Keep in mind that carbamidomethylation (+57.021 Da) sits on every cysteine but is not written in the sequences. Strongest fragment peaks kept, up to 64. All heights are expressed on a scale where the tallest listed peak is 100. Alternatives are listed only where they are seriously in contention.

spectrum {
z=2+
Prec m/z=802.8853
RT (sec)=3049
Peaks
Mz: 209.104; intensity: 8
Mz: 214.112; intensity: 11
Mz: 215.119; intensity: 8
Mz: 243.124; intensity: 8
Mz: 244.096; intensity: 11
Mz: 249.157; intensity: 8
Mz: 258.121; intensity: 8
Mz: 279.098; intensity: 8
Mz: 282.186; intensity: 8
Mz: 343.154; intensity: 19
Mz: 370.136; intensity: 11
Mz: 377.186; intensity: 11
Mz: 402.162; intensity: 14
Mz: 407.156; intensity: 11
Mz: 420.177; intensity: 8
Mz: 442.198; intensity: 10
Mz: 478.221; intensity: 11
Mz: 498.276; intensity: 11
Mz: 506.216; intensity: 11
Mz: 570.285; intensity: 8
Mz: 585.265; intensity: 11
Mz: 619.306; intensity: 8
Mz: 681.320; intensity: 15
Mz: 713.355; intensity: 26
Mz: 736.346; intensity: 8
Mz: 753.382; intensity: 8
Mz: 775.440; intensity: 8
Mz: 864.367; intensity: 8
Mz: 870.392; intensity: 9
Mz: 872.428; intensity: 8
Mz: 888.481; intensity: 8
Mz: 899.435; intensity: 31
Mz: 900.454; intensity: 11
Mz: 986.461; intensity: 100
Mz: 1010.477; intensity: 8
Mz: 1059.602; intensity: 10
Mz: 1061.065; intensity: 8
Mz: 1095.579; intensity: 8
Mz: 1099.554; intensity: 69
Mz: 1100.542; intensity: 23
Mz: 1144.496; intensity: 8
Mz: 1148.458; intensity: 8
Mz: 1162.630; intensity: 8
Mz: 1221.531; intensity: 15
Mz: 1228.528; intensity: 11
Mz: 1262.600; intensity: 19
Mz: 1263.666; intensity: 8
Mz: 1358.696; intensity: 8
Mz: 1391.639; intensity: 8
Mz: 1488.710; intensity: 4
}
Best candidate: VNEYLSWQHAAMR - near certain, 99%
PTMs: none
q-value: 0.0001
Protein match: glutathione transferase (gstt1a, A0A060WR63)
Residues: 97-109
Protein's organism: Oncorhynchus mykiss
Precursor neutral mass: 1603.756 Da
Stretches of unproven order: V1-N2, Q8-R13
Ions assigned: 986.461: y8 | 1099.554: y9 | 899.435: y7 | 713.355: y6 | 1262.600: y10 | 407.156: internal-NEY | 506.216: b4 | 209.104: internal-HA | 619.306: b5 | 1391.639: y11

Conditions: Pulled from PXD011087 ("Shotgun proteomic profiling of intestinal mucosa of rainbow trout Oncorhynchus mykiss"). Material from Oncorhynchus mykiss was analysed. The peptides result from digestion with trypsin. Note that the instrument was TripleTOF 5600.